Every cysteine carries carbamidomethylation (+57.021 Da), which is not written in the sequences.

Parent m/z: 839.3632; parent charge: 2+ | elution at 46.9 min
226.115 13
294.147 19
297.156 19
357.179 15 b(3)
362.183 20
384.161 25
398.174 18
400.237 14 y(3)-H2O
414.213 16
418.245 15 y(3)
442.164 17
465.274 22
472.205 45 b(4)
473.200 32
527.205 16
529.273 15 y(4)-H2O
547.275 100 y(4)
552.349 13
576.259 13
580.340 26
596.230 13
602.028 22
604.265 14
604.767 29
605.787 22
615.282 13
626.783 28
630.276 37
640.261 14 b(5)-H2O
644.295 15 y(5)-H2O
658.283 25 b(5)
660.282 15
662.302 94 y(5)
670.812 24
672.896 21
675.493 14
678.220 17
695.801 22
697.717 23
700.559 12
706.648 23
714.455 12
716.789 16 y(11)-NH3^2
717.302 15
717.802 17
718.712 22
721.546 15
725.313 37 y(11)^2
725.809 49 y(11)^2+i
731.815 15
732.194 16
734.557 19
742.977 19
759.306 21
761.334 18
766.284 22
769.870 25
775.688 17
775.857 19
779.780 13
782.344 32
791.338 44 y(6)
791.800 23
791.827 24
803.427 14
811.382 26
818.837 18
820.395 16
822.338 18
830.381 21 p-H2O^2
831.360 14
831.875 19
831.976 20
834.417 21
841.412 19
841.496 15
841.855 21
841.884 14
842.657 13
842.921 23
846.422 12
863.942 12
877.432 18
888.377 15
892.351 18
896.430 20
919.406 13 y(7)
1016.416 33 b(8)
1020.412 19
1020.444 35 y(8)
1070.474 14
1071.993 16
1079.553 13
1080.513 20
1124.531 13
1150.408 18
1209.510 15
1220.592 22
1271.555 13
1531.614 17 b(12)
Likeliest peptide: DLQDWTQEDERDK
Match confidence: 99%
Could also be: nothing close
Modified residues: none
Mass error: -9.5 ppm
Bonds covered: 10 of 12

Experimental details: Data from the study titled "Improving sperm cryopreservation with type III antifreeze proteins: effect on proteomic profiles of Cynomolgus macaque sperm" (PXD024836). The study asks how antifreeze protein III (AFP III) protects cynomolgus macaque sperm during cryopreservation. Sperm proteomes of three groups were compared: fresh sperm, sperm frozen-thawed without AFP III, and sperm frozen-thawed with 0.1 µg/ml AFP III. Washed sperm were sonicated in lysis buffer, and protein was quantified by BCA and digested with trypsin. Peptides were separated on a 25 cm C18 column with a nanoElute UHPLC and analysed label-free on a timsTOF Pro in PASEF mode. Conditions of this sample: organism: Macaca fascicularis; material: sperm. The enzyme used for digestion was trypsin. Analysis was carried out on timsTOF Pro.